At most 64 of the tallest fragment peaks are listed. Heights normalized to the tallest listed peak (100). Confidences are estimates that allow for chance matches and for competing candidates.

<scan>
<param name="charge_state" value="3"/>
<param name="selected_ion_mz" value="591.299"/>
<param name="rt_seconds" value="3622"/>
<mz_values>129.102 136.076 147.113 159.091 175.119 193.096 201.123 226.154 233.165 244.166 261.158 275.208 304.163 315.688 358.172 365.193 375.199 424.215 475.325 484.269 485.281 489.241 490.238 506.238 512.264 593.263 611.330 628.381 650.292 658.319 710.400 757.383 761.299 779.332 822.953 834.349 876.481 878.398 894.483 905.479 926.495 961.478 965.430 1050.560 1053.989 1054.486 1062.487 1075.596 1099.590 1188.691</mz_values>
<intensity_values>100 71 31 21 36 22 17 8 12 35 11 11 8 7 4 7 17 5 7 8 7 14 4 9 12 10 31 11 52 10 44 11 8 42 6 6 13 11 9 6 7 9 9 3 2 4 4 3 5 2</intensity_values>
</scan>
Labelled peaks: 175.119 (y1 +R); 304.163 (y2 +E); 375.199 (y3 +A); 506.238 (y4 +M); 593.263 (y5 +S); 650.292 (y6 +G); 779.332 (y7 +E); 878.398 (y8 +V); 965.430 (y9 +S); 1062.487 (y10 +P); 365.193 (b4); 512.264 (b5 +F); 611.330 (b6 +V); 710.400 (b7 +V); 894.483 (b9 +PS); 358.172 (y3-NH3); 876.481 (b9-H2O); 484.269 (a5)
ID: GGLHFVVPSVEGSMAER
Estimated probability: 0.99
Mods: none; Elemental formula: C77H122N22O24S; Theoretical neutral mass: 1770.8723 Da; Backbone bonds with an ion: 13 of 16; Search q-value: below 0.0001; Observed mass: 1770.875 Da; Residues the ladder does not order: G1-H4

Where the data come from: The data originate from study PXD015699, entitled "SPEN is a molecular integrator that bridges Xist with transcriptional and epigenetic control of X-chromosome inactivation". Taxonomy: Mus musculus. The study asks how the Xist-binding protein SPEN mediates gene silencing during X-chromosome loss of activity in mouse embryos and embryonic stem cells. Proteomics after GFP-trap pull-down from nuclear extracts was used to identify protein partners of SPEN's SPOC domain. Sample details: material: nuclear extract; extract: GFP-trap immunoprecipitate. Digestion of the proteins employed trypsin. The spectra come from Q Exactive HF-X, and fragmentation was by HCD.